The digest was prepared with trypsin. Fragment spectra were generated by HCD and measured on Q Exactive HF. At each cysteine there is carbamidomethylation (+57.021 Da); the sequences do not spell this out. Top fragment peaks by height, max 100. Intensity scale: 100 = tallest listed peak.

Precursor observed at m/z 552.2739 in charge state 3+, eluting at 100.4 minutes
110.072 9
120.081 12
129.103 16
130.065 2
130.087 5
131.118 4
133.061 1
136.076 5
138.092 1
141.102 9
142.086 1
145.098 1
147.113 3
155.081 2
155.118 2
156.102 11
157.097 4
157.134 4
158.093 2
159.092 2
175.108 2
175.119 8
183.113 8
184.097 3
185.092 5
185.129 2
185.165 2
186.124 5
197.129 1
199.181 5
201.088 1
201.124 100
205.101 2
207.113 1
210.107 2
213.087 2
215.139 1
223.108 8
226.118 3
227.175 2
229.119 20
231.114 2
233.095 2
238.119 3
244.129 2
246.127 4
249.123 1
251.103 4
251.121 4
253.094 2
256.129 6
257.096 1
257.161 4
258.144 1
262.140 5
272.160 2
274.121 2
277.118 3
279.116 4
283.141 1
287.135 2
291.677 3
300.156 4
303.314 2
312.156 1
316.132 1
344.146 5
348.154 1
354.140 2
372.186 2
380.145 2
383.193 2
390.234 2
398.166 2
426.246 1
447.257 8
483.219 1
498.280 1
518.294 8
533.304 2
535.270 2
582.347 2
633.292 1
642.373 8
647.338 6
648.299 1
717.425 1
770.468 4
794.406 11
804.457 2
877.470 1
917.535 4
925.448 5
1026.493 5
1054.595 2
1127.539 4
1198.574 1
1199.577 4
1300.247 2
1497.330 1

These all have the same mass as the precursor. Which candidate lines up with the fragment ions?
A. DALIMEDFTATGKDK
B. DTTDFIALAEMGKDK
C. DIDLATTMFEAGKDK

DIDLATTMFEAGKDK, listed as C.

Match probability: 0.99
Labelled peaks:
  120.081 immonium F
  129.103 y(1)-18
  130.087 y(1)-17
  147.113 y(1)
  157.134 int LA-28
  185.129 int LA
  186.124 int GK
  201.088 int EA
  201.124 a(2)
  205.101 int TM-28
  229.119 b(2)
  233.095 int TM
  244.129 y(2)-18
  249.123 int FE-28
  251.121 int MF-28
  257.161 int AGK
  262.140 y(2)
  277.118 int FE
  279.116 int MF
  300.156 int DLA
  344.146 b(3)
  348.154 int FEA
  372.186 int AGKD
  390.234 y(3)
  447.257 y(4)
  518.294 y(5)
  647.338 y(6)
  794.406 y(7)
  925.448 y(8)
  1026.493 y(9)
  1127.539 y(10)
  1198.574 y(11)